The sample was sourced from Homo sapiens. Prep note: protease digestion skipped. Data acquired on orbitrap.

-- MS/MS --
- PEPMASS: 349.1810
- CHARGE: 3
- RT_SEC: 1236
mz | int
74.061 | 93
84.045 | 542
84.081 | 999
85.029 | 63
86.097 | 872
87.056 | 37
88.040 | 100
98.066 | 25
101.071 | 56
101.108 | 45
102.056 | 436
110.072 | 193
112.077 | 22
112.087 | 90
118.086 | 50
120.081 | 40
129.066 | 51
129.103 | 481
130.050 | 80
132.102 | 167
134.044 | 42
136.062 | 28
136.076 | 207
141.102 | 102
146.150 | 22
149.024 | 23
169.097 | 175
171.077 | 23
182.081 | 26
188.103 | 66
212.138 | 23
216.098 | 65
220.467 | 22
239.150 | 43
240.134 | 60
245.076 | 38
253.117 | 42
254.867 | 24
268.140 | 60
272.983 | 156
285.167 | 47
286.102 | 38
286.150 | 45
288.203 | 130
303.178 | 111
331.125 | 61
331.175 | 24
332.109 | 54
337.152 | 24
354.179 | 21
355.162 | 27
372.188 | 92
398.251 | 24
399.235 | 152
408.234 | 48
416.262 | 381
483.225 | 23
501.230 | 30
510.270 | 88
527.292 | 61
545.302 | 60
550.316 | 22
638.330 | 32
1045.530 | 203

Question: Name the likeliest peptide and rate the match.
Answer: KQDEEQRL
Match confidence: very strong
Close rivals: n/a

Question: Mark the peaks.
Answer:
132.10 → y1
288.20 → y2
416.26 → y3
545.30 → y4
372.19 → b3
501.23 → b4
398.25 → y3-18
399.24 → y3-17
527.29 → y4-18
239.15 → b2-18
240.13 → b2-17
120.08 → b2-18^2
354.18 → b3-18
355.16 → b3-17
483.23 → b4-18
101.11 → a1
1045.53 → parent
84.05 → immonium E-18
84.08 → immonium K-17
86.10 → immonium L/I
88.04 → immonium D
101.07 → immonium Q
102.06 → immonium E
112.09 → immonium R-17